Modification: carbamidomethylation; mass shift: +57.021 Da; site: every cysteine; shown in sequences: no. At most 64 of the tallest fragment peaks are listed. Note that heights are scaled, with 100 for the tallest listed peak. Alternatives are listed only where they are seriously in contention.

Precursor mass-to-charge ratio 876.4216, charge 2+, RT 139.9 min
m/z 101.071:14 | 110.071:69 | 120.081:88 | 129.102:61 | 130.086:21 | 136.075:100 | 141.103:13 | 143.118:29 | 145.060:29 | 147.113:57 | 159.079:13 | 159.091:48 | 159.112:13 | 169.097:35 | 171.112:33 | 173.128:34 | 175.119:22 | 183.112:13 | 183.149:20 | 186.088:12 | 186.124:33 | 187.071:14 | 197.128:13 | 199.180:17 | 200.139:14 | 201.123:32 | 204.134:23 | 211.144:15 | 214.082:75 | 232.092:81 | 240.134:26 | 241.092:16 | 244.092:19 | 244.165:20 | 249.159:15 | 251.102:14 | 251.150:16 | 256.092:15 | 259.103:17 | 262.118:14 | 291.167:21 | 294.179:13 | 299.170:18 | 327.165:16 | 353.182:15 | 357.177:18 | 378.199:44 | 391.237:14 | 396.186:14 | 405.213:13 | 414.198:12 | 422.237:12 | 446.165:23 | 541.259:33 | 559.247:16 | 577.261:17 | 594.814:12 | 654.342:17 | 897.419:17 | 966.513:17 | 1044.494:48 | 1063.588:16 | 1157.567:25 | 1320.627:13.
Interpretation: SGSLSYIFNELYSSGK (99%)
Calculated monoisotopic mass: 1750.8414 Da
Precursor mass error: -7.3 ppm
Explained intensity: 58%
Cleavages seen: 12 of 15
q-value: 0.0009
Protein match: Homoserine dehydrogenase (DASC09_036520, A0AAV5QNE3)
Protein positions: 176-191
Observed mass: 1750.829 Da
Termini: one end was not made by the enzyme
Order not shown by the fragments: S1-G2, L4-S5, N9-E10
Ion assignments: {"imm. F": 120.08, "y1-H2O": 129.10, "y1-NH3": 130.09, "imm. Y": 136.08, "b2": 145.06, "y1": 147.11, "int(SL-CO)": 173.13, "int(SL-H2O)": 183.11, "y2-H2O": 186.12, "int(SL)": 201.12, "y2": 204.13, "b3-H2O": 214.08, "b3": 232.09, "int(NE)": 244.09, "int(SY)": 251.10, "int(FN)": 262.12, "y3": 291.17, "b4-H2O": 327.17, "int(NEL)": 357.18, "y4": 378.20, "b5-H2O": 414.20, "y5": 541.26, "b6-H2O": 577.26, "y6": 654.34, "y8": 897.42, "y9": 1044.49, "y10": 1157.57, "y11": 1320.63}

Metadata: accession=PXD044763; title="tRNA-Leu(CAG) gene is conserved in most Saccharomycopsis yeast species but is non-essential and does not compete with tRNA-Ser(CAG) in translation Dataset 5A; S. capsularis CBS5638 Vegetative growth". The material is from Saccharomycopsis capsularis. The peptides come from proteins digested with trypsin. Fragmentation was carried out by HCD, with Q Exactive as the instrument.